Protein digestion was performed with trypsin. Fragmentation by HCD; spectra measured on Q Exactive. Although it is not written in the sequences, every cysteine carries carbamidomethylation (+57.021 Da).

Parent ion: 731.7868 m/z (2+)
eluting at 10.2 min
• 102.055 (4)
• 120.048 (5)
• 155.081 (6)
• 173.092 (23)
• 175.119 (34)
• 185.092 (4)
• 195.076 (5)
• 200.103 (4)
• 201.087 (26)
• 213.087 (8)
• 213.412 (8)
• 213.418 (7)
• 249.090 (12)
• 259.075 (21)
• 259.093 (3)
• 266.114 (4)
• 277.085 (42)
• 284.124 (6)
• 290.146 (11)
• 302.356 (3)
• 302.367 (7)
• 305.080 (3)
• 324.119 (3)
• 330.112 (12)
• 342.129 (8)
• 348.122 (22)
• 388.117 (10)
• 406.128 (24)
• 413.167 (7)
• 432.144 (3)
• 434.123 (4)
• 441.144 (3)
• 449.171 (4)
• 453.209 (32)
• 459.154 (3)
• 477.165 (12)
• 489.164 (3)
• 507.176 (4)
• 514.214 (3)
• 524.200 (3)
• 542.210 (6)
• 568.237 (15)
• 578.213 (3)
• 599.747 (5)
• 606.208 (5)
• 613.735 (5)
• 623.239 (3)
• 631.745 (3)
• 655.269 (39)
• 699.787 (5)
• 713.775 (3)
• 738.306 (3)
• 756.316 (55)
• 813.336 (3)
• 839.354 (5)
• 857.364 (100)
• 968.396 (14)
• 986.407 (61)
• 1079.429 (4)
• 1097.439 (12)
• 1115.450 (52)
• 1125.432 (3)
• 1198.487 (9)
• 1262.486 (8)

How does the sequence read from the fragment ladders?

Precursor at m/z 731.7868 and 2+, hence neutral mass 1461.559 Da.

y series, C-terminal end first, starting from the mass of water plus a proton (19.018):
y1 175.119: +156.101 = R
y2 290.146: +115.027 = D
y3 453.209: +163.063 = Y
y4 568.237: +115.028 = D
y5 655.269: +87.032 = S
y6 756.316: +101.047 = T
y7 857.364: +101.048 = T
y8 986.407: +129.043 = E
y9 1115.450: +129.043 = E
y10 1262.486: +147.036 = M(+15.99)
Interval from the last y ion to the full peptide (MH+): 200.08 = a gap consistent with A + E

b series, N-terminal end first, starting from the mass of a proton (1.007):
b2 201.087: +200.080 = a gap consistent with A + E
b3 348.122: +147.035 = M(+15.99)
b4 477.165: +129.043 = E
b5 606.208: +129.043 = E

Reading, N- to C-terminus: [gap 200.080]M(+15.99)EETTSDYDR (unresolved stretches are given as masses).

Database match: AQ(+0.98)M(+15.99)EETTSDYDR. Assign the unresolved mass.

200.080: AQ(+0.98), 200.080 by calculation
The whole peptide comes to 1461.557 Da, against 1461.559 measured.

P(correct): 99%
What each peak is: {"102.055": "immonium E", "173.092": "a2", "175.119": "y1", "201.087": "b2", "249.090": "int. Q(+0.98)M(+15.99)-CO", "259.093": "int. EE", "277.085": "int. Q(+0.98)M(+15.99)", "284.124": "b3-CH4SO", "290.146": "y2", "330.112": "b3-H2O", "348.122": "b3", "388.117": "int. Q(+0.98)M(+15.99)E-H2O", "406.128": "int. Q(+0.98)M(+15.99)E", "413.167": "b4-CH4SO", "449.171": "a4", "453.209": "y3", "459.154": "b4-H2O", "477.165": "b4", "507.176": "int. M(+15.99)EET", "542.210": "b5-CH4SO", "568.237": "y4", "578.213": "a5", "599.747": "y10-CH4SO 2+", "606.208": "b5", "623.239": "y10-NH3 2+", "631.745": "y10 2+", "655.269": "y5", "699.787": "precursor-CH4SO 2+", "738.306": "y6-H2O", "756.316": "y6", "839.354": "y7-H2O", "857.364": "y7", "968.396": "y8-H2O", "986.407": "y8", "1097.439": "y9-H2O", "1115.450": "y9", "1198.487": "y10-CH4SO", "1262.486": "y10"}